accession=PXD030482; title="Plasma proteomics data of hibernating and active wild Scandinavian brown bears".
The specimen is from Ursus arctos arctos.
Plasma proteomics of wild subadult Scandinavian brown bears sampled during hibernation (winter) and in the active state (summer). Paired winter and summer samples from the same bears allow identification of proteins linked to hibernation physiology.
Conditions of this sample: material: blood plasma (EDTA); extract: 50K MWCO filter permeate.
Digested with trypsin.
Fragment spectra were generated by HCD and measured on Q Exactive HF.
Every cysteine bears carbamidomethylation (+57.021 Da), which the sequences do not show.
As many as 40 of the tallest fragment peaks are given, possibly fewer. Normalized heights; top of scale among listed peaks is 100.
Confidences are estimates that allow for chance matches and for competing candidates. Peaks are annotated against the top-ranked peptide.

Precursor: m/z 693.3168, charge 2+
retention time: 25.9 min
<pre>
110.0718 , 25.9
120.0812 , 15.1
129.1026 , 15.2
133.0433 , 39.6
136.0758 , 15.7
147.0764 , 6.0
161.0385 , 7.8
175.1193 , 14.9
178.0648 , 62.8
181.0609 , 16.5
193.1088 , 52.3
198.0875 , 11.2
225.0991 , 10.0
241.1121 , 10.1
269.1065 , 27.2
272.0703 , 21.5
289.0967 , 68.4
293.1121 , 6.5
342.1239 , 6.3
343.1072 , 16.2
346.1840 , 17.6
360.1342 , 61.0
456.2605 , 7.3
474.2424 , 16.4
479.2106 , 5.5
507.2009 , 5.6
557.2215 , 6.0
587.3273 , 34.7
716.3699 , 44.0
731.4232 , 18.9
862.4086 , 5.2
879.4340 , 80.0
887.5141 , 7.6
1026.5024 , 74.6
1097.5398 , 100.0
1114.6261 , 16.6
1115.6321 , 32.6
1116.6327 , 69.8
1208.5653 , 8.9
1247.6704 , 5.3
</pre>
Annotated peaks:
- 175.1193: y1 +R
- 346.1840: y3 +GN
- 474.2424: y4 +Q
- 587.3273: y5 +L
- 716.3699: y6 +E
- 879.4340: y7 +Y
- 1026.5024: y8 +F
- 1097.5398: y9 +A
- 289.0967: b2 +CQ
- 360.1342: b3 +A
- 507.2009: b4 +F
- 862.4086: y7-NH3
- 1208.5653: y10-NH3
- 272.0703: b2-NH3
- 342.1239: b3-H2O
- 343.1072: b3-NH3
- 133.0433: a1
- 479.2106: a4
- 293.1121: internal YE
- 120.0812: Imm-F
- 136.0758: Imm-Y
Peptide candidates:
- CQAFYELQGNR, probability 99%
PTMs: only the fixed ones | Formula: C59H88N18O19S | Calculated mass: 1384.6194 Da | Share of listed intensity explained: 62% | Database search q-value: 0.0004 | Source protein: LOW QUALITY PROTEIN: complement factor H-like (LOC103669361, A0A384CM87) | Residues: 600-610 | Observed mass: 1384.619 Da | Order taken from the database: C1-Q2, G9-N10